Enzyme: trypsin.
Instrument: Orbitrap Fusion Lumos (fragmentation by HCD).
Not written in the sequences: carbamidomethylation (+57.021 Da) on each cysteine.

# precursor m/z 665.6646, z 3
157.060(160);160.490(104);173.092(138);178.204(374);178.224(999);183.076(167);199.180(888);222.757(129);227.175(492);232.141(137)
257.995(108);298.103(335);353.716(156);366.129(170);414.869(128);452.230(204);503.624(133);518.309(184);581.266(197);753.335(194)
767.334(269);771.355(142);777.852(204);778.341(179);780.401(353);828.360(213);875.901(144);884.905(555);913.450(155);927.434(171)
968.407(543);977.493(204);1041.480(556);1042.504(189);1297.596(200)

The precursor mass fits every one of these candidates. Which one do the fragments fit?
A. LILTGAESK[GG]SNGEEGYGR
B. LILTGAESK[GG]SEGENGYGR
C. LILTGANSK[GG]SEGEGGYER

LILTGAESK[GG]SNGEEGYGR, labeled A.

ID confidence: 99%
Identified fragments: 232.14 is y2; 452.23 is y4; 581.27 is y5; 767.33 is y7; 968.41 is y9; 1297.60 is y11; 777.85 is y14++; 828.36 is y15++; 884.91 is y16++; 227.18 is b2; 875.90 is y16-H2O++; 199.18 is a2